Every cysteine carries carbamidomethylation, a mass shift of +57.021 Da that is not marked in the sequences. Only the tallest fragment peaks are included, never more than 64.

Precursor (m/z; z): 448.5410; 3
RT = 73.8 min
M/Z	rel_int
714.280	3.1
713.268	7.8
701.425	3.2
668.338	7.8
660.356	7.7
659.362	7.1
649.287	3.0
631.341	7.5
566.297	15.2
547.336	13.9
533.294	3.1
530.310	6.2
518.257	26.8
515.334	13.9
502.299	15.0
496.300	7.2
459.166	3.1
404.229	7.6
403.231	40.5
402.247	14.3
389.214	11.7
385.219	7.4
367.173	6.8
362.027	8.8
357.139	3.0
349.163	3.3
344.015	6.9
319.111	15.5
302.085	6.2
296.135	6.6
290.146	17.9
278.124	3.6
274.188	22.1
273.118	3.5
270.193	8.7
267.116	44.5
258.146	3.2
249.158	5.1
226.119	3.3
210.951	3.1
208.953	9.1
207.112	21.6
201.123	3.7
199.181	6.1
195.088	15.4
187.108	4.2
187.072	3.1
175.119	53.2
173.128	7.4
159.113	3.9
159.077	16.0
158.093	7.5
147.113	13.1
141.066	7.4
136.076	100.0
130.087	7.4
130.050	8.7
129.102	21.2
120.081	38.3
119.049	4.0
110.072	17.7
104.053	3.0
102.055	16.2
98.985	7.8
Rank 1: DKFEEEYIDR [very likely, 95%]
Modified residues: none; Molecular formula: C59H86N14O22; Precursor mass error: -2.2 ppm; Backbone bonds with an ion: 5 of 9; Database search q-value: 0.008; Neutral mass: 1342.601 Da
Fragment annotation: 175.12 [y1] | 290.15 [y2] | 403.23 [y3] | 566.30 [y4] | 649.29 [b5] | 158.09 [y1-17] | 273.12 [y2-17] | 385.22 [y3-18] | 226.12 [b2-18] | 102.06 [Imm-E] | 120.08 [Imm-F] | 136.08 [Imm-Y]

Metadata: Experimental condition: organism: Helicobacter pylori. Digest: trypsin.